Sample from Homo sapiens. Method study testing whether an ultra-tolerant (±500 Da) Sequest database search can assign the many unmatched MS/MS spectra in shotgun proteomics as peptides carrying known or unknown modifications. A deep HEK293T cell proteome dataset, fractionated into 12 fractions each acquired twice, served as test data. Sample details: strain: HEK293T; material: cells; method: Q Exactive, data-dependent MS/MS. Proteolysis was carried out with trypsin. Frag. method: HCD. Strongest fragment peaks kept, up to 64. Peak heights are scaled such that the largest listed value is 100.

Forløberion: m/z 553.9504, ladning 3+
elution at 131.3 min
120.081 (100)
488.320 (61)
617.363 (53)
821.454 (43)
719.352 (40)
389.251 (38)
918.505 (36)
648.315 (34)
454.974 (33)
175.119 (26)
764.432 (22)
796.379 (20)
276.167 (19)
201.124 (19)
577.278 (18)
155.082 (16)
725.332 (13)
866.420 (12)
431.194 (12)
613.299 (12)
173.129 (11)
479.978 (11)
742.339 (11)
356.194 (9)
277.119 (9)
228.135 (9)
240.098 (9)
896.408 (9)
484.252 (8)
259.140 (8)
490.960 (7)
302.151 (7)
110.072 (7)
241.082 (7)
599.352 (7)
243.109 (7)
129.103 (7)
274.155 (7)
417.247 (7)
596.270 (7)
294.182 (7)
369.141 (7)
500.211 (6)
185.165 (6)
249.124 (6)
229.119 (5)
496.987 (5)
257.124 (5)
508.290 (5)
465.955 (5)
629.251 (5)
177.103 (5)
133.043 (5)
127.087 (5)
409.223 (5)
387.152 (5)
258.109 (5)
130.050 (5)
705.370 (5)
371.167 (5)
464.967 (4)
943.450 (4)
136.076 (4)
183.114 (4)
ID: INQQEEPGFEVITR
Match probability: 99%
Modified residues: none; Explained intensity: 66%; From protein: TBC1 domain family member 15 (TBC1D15, Q8TC07); Position in protein: 289-302; Species: Homo sapiens
Fragment matches: {"imm(F)": 120.081, "int PG-CO": 127.087, "int PG": 155.082, "y1": 175.119, "int EV-CO": 201.124, "b2": 228.135, "int EV": 229.119, "int QE-H2O": 240.098, "int NQ": 243.109, "int FE-CO": 249.124, "int QQ": 257.124, "int QE": 258.109, "y2-NH3": 259.140, "y2": 276.167, "int FE": 277.119, "int PGF": 302.151, "b3": 356.194, "int QEE-H2O": 369.141, "int NQQ": 371.167, "int QEE": 387.152, "y3": 389.251, "int EPGF": 431.194, "b4": 484.252, "y4": 488.320, "int NQQE": 500.211, "b5-NH3": 596.270, "y5-H2O": 599.352, "b5": 613.299, "y5": 617.363, "b6": 742.339, "y6": 764.432, "y7": 821.454, "b8": 896.408, "y8": 918.505}